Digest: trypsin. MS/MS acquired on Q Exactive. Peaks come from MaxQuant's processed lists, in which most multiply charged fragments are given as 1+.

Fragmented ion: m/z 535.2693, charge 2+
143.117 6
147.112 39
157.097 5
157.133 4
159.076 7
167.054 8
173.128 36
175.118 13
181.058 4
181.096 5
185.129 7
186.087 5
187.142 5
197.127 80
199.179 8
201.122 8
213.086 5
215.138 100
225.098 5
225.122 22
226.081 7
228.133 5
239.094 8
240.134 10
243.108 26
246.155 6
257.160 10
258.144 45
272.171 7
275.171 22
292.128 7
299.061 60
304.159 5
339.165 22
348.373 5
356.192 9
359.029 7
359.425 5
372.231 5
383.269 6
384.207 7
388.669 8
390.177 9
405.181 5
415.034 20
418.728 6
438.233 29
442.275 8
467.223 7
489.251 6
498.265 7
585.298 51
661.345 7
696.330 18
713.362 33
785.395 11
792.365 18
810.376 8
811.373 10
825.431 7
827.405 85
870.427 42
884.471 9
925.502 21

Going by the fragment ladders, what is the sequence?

Precursor m/z 535.2693 at 2+ works out to 1068.524 Da neutral mass.

Reading from the C-terminal end, the y series starts at water plus a proton (19.018):
y1 147.112: +128.094 = K
y2 275.171: +128.059 = Q
y3 438.233: +163.062 = Y
y4 585.298: +147.065 = F
y5 713.362: +128.064 = Q
y6 827.405: +114.043 = N
What is left from the last y ion to MH+: 242.13 = possibly E + L/I, or K + N (order not shown)

What the steps support is {242.13}NQFYQK; they leave the rest open.

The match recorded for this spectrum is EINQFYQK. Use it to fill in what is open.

Gap 242.13 -> EI (242.127)
The whole peptide comes to 1068.524 Da, against 1068.524 measured.

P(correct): 99%
Fragment matches:
y1 147.112
a2 215.138
b2-H2O 225.122
internal IN 228.133
internal NQ 243.108
y2-H2O 257.160
y2-NH3 258.144
y2 275.171
internal YQ 292.128
b3-H2O 339.165
internal INQ 356.192
internal NQF 390.177
y3 438.233
b4-H2O 467.223
y4 585.298
y5-NH3 696.330
y5 713.362
y6-NH3 810.376
y6 827.405